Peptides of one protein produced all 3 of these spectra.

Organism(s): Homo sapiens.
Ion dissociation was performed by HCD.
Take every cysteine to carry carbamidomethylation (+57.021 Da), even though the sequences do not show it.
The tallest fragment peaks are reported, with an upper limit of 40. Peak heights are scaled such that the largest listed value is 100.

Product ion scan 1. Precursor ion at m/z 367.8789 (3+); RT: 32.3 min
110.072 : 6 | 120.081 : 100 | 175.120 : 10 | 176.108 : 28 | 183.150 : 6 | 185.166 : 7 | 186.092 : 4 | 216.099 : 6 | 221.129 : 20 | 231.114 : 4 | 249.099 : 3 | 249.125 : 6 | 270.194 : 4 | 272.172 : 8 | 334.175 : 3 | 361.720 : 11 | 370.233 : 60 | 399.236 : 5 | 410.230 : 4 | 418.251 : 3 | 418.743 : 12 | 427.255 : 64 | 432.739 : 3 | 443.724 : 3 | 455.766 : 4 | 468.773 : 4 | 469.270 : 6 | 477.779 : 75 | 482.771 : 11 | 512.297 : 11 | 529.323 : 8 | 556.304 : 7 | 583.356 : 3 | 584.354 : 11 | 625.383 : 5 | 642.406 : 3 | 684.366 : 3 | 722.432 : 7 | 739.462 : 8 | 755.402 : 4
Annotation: [(175.120, "y1 +R"), (272.172, "y2 +P"), (529.323, "y4 +TR"), (642.406, "y5 +L"), (739.462, "y6 +P"), (370.233, "y6++"), (427.255, "y7++ +N"), (477.779, "y8++ +T"), (249.125, "b2 +FT"), (512.297, "y4-NH3"), (625.383, "y5-NH3"), (722.432, "y6-NH3"), (361.720, "y6-NH3++"), (418.251, "y7-H2O++"), (418.743, "y7-NH3++"), (468.773, "y8-H2O++"), (469.270, "y8-NH3++"), (231.114, "b2-H2O"), (221.129, "a2"), (216.099, "internal TN"), (120.081, "Imm-F")]
Peptide call: FTNPLTRPR - firm, 99%

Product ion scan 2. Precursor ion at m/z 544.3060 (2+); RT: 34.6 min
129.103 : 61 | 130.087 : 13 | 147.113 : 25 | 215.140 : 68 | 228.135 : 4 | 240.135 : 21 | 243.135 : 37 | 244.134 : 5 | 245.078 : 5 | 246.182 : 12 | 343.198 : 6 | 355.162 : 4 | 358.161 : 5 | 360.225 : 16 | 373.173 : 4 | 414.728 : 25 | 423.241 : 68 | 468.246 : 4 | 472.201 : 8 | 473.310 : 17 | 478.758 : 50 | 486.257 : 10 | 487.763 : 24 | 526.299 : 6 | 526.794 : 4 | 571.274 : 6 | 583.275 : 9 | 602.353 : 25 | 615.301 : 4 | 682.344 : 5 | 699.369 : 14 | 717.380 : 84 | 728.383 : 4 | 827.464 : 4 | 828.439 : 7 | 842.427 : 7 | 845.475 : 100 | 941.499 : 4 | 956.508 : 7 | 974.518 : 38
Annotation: [(147.113, "y1 +K"), (246.182, "y2 +V"), (360.225, "y3 +N"), (473.310, "y4 +L"), (602.353, "y5 +E"), (717.380, "y6 +D"), (845.475, "y7 +K"), (423.241, "y7++"), (974.518, "y8 +E"), (487.763, "y8++"), (243.135, "b2 +IE"), (486.257, "b4 +KD"), (615.301, "b5 +E"), (728.383, "b6 +L"), (842.427, "b7 +N"), (941.499, "b8 +V"), (129.103, "y1-H2O"), (130.087, "y1-NH3"), (343.198, "y3-NH3"), (699.369, "y6-H2O"), (827.464, "y7-H2O"), (414.728, "y7-NH3++"), (956.508, "y8-H2O"), (478.758, "y8-H2O++"), (468.246, "b4-H2O"), (215.140, "a2"), (228.135, "internal LN"), (245.078, "internal DE"), (355.162, "internal EKD-H2O"), (358.161, "internal DEL"), (373.173, "internal EKD")]
Peptide call: IEKDELNVK - firm, 99%

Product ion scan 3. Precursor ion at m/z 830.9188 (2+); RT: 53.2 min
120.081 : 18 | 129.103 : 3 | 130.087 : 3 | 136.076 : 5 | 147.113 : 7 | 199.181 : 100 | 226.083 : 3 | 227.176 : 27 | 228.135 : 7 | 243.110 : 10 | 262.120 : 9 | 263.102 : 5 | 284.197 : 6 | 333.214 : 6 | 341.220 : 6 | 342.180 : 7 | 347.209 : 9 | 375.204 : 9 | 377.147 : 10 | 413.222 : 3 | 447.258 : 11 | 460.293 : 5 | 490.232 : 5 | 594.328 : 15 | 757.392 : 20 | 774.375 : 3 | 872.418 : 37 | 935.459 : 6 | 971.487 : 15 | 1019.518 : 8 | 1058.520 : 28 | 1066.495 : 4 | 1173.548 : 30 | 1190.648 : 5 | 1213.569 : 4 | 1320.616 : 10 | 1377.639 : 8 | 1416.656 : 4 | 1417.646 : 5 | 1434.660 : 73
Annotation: [(147.113, "y1 +K"), (333.214, "y3 +SV"), (447.258, "y4 +N"), (594.328, "y5 +F"), (757.392, "y6 +Y"), (872.418, "y7 +D"), (971.487, "y8 +V"), (1058.520, "y9 +S"), (1173.548, "y10 +D"), (1320.616, "y11 +F"), (1377.639, "y12 +G"), (1434.660, "y13 +G"), (774.375, "y14++ +I"), (227.176, "b2 +II"), (284.197, "b3 +G"), (341.220, "b4 +G"), (129.103, "y1-H2O"), (130.087, "y1-NH3"), (1416.656, "y13-H2O"), (1417.646, "y13-NH3"), (199.181, "a2"), (228.135, "internal IGG"), (262.120, "internal FN"), (263.102, "internal FD"), (375.204, "internal IGGF"), (377.147, "internal GGFD"), (120.081, "Imm-F"), (136.076, "Imm-Y")]
Peptide call: IIGGFDSVDYFNSVK - firm, 99%

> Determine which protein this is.
Kelch-like protein 10 (KLHL10, Q6JEL2).

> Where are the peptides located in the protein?
IEKDELNVK (190-198), FTNPLTRPR (279-287), IIGGFDSVDYFNSVK (343-357).

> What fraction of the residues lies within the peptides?
Sequence coverage: 33/608 residues, 5%.